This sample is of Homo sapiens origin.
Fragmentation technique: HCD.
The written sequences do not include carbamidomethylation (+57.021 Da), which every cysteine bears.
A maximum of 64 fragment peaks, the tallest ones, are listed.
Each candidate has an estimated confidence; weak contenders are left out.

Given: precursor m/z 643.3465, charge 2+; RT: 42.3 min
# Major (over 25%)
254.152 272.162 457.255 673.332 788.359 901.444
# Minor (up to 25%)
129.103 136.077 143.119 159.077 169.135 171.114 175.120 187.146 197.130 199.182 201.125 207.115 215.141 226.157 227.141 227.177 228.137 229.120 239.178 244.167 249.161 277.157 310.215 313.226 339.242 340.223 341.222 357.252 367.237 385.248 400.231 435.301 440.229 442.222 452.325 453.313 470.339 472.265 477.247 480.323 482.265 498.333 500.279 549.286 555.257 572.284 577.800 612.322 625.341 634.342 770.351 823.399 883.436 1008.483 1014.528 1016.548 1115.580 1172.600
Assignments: y1 +R = 175.12, y3 +PQ = 400.23, y4 +G = 457.26, y5 +D = 572.28, y6 +T = 673.33, y7 +D = 788.36, y8 +L = 901.44, y9 +L = 1014.53, y10 +T = 1115.58, y11 +G = 1172.60, b2 +LG = 171.11, b3 +T = 272.16, b4 +L = 385.25, b5 +L = 498.33, y4-NH3 = 440.23, y5-NH3 = 555.26, y7-H2O = 770.35, y8-H2O = 883.44, y8-H2O(2+) = 442.22, y10-H2O(2+) = 549.29, y11-H2O(2+) = 577.80, b3-H2O = 254.15, b4-H2O = 367.24, b5-H2O = 480.32, a2 = 143.12, a3 = 244.17, a4 = 357.25, a5 = 470.34, parent-H2O(2+) = 634.34, int GT = 159.08, int TL-CO = 187.15, int TL-H2O = 197.13, int LL-CO = 199.18, int LD-CO = 201.13, int TL = 215.14, int LL = 227.18, int LD = 229.12
Top hit: LGTLLDTDGPQR
Confidence in the match: 99%
Could also be: -
Chemical formula: C54H92N16O20
Calculated monoisotopic mass: 1284.6674 Da
Explained intensity: 84%
Protein's organism: Homo sapiens
Precursor neutral mass: 1284.678 Da